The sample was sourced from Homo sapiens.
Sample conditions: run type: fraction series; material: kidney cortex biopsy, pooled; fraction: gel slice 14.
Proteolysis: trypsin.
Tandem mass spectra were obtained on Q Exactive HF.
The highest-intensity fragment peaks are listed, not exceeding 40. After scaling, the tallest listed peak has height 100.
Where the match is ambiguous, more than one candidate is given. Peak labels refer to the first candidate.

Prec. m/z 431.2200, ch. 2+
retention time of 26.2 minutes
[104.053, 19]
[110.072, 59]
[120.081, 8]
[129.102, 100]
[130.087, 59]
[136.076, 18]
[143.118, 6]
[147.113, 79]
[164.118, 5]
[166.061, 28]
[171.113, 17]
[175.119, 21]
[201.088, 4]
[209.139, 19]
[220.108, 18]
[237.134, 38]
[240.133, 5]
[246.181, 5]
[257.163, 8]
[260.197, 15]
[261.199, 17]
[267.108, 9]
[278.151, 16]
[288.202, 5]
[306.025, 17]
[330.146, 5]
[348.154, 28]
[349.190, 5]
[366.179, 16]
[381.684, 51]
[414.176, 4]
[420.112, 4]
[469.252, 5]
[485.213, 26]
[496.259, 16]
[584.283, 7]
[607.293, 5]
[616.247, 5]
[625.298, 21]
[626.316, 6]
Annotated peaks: 147.113 (y1), 278.151 (y2), 349.190 (y3), 496.259 (y4), 625.298 (y5), 381.684 (y6^2), 237.134 (b2), 366.179 (b3), 584.283 (b5), 129.102 (y1-18), 130.087 (y1-17), 607.293 (y5-18), 209.139 (a2), 267.108 (int. HE), 330.146 (int. EFA-18), 348.154 (int. EFA), 414.176 (int. HEF), 485.213 (int. HEFA), 104.053 (immonium M), 110.072 (immonium H), 120.081 (immonium F)
Suggested sequence: VHEFAMK
Match confidence: confident, 99%
Mods: none; Error: +4.6 ppm; Matched intensity: 74%; Bonds covered: 6 of 6; Protein match: Probable imidazolonepropionase (AMDHD1, Q96NU7); Position in protein: 97-103; Measured neutral mass: 860.425 Da; Order not fixed by the main ion series: none